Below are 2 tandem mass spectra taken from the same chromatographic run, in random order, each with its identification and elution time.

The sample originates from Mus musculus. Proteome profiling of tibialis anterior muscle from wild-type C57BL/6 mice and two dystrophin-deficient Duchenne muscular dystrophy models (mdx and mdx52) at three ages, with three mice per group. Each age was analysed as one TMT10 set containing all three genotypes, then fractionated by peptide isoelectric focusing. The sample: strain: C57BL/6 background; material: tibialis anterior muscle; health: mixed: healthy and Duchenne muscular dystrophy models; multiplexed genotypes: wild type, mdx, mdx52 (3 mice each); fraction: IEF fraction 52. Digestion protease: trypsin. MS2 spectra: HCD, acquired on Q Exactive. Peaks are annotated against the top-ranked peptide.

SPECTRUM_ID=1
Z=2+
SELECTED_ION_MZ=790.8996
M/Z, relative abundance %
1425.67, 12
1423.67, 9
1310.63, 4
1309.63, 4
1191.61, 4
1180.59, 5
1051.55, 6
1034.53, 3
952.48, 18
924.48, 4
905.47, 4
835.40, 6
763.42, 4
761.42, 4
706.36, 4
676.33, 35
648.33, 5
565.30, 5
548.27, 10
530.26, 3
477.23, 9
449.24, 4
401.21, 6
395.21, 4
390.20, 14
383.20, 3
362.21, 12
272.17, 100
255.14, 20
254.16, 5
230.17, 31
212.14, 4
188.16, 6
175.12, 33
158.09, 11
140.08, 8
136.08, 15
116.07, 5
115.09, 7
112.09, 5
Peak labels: 112.09 is imm(R-NH3), 136.08 is imm(Y), 158.09 is y1-NH3, 175.12 is y1, 230.17 is intact tag, 254.16 is y2-H2O, 255.14 is y2-NH3, 272.17 is y2, 362.21 is a1, 383.20 is y3-H2O, 390.20 is b1, 401.21 is y3, 449.24 is a2, 477.23 is b2, 530.26 is y4, 548.27 is b3, 648.33 is a4, 676.33 is b4, 905.47 is y7, 924.48 is a6, 952.48 is b6, 1051.55 is b7, 1180.59 is b8, 1191.61 is y10, 1309.63 is b9, 1310.63 is b9 isotope
Proposed sequence: (tmt)-C(cam)SAQLYVEEPR
Posterior probability: 99%
Retention time: 34.5 min

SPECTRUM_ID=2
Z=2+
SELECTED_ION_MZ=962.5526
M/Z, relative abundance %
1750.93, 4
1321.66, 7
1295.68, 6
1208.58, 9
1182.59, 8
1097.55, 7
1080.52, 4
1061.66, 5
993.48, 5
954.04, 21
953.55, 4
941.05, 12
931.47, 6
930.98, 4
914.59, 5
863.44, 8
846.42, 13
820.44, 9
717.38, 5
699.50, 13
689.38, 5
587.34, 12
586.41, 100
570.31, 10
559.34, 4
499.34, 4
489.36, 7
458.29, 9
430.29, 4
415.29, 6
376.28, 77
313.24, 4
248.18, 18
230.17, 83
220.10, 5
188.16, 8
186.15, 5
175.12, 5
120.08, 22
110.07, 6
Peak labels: 120.08 is imm(F), 230.17 is intact tag, 376.28 is y1, 489.36 is y2, 586.41 is y3, 587.34 is y8-NH3++, 699.50 is y4, 863.44 is b4, 914.59 is y6, 953.55 is precursor-H2O++, 954.04 is precursor-NH3++, 993.48 is b5-NH3, 1061.66 is y7, 1321.66 is b8-NH3
Proposed sequence: (tmt)-K(succ)EFEFSQLPLK(tmt)
Posterior probability: 90%
Retention time: 54.0 min